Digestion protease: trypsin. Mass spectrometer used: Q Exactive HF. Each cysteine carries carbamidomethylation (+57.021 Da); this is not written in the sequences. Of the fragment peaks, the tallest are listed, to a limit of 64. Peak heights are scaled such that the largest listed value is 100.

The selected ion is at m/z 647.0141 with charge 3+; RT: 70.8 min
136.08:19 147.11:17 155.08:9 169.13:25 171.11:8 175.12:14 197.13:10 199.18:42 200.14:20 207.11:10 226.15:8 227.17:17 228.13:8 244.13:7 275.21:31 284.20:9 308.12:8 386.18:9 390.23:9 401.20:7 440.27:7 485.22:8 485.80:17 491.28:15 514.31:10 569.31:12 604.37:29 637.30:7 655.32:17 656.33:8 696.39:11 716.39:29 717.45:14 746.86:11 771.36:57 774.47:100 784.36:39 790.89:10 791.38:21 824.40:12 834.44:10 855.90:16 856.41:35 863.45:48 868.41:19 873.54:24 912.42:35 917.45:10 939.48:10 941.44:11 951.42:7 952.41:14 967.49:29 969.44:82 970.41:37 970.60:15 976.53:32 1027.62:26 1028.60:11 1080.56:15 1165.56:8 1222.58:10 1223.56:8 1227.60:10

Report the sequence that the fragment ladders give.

The precursor appears at m/z 647.0141 with charge 3+; its neutral mass is 1938.020 Da.

Start at 19.018 (water plus a proton) and follow the y series from the C-terminus:
y1 147.11: +128.09 = K
y2 275.21: +128.10 = K
y3 390.23: +115.02 = D
y4 491.28: +101.05 = T
y5 604.37: +113.09 = L/I
y6 717.45: +113.08 = L/I
y7 774.47: +57.02 = G
y8 873.54: +99.07 = V
y9 970.60: +97.06 = P
y10 1027.62: +57.02 = G
MH+ - last y ion: 911.41 = a gap (residues unknown)

b ions in order from the N-terminus, measured from a proton (1.007):
b 655.32: +654.31 = a gap (residues unknown)
b 784.36: +129.04 = E
b 912.42: +128.06 = Q
b 969.44: +57.02 = G
b 1165.56: +196.12 = possibly P + V (order not shown)
b 1222.58: +57.02 = G

What the steps support is <654.31>EQGPVGLLTDKK; they leave the rest open. L = Leu or Ile.

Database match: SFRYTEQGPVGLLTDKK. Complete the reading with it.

654.31 = SFRYT (calculated 654.313)
Total: 1938.021 Da calculated, 1938.020 Da from the precursor.

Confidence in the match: very strong
Marked peaks:
immonium Y	136.08
y1	147.11
int GP	155.08
int PV-CO	169.13
int GL	171.11
int PV	197.13
int LL-CO	199.18
a2	207.11
int LL	227.17
int DK	244.13
y2	275.21
int GLL	284.20
y3	390.23
b8++	485.22
y9++	485.80
y4	491.28
y10++	514.31
y5	604.37
b5-H2O	637.30
b5	655.32
y6	717.45
y7	774.47
b6	784.36
b15-NH3++	824.40
y8	873.54
b7	912.42
b8-H2O	951.42
b8-NH3	952.41
b8	969.44
y9	970.60
y10	1027.62
b10	1165.56
b11	1222.58